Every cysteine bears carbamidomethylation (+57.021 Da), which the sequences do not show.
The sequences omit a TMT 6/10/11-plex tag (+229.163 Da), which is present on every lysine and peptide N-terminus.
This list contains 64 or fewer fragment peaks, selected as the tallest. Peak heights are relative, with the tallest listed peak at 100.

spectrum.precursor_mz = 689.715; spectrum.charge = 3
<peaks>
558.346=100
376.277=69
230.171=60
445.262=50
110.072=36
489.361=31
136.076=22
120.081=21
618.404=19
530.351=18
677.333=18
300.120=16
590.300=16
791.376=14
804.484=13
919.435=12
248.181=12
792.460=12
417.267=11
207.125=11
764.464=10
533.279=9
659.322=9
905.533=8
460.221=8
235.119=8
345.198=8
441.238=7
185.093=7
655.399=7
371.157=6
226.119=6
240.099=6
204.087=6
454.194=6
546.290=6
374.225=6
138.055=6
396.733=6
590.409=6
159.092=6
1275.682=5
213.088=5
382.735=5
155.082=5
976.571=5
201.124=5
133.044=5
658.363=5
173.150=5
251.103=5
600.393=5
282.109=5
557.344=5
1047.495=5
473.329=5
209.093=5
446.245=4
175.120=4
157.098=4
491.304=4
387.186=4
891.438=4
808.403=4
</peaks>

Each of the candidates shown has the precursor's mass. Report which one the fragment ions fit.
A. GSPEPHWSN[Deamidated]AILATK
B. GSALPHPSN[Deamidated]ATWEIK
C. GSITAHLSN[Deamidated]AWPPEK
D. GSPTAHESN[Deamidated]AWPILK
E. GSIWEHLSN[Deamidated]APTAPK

GSALPHPSN[Deamidated]ATWEIK, labeled B.

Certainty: 0.99
Fragment ions:
558.346: b4
376.277: y1
230.171: intact tag
445.262: b3
110.072: imm H
489.361: y2
618.404: y3
530.351: a4
300.120: internal PSN[Deamidated]
804.484: y4
792.460: b6
417.267: a3
207.125: internal PH-CO
764.464: a6
905.533: y5
235.119: internal PH
185.093: internal PS
655.399: b5
371.157: internal PSN[Deamidated]A
546.290: b9(2+)
374.225: b2
396.733: b6(2+)
159.092: imm W
1275.682: y9
600.393: y3-H2O
282.109: internal PSN[Deamidated]-H2O
157.098: internal PS-CO